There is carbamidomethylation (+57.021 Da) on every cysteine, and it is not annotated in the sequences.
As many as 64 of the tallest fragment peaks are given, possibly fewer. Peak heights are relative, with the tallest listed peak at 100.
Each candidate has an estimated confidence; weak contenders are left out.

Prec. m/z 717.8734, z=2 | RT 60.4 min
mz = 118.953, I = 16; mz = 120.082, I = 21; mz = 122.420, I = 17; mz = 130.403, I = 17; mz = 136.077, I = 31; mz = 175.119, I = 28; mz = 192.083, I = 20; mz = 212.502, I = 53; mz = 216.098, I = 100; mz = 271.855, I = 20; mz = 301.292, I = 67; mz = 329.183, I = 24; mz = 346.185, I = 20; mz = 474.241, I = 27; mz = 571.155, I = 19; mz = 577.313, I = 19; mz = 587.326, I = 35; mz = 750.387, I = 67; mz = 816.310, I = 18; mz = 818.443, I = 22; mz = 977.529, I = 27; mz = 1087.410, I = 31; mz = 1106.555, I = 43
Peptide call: TNLENLYLQGNR, confident, 99%
Mods: none | Molecular formula: C61H99N19O21 | Error: +4.1 ppm | Intensity explained: 54% | Backbone bonds with an ion: 8 of 11 | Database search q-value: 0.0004 | Neutral mass: 1433.732 Da
Peak assignments: 216.098 -> b2, 750.387 -> y6, 1106.555 -> y9, 587.326 -> y5, 136.077 -> imm. Y, 175.119 -> y1, 977.529 -> y8, 474.241 -> y4, 329.183 -> b3, 346.185 -> y3

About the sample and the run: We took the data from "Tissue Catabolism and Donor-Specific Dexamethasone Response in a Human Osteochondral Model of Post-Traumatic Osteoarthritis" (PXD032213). The analysed material came from Homo sapiens. Recorded for this sample: material: articular cartilage; clinical group: normal (Collins grade 0-1); treatment: no treatment; time: 21 days culture; medium: low-glucose phenol red-free DMEM. Peptides were generated by digestion with trypsin. Mass spectrometer: Q Exactive HF-X. Fragmentation method: HCD.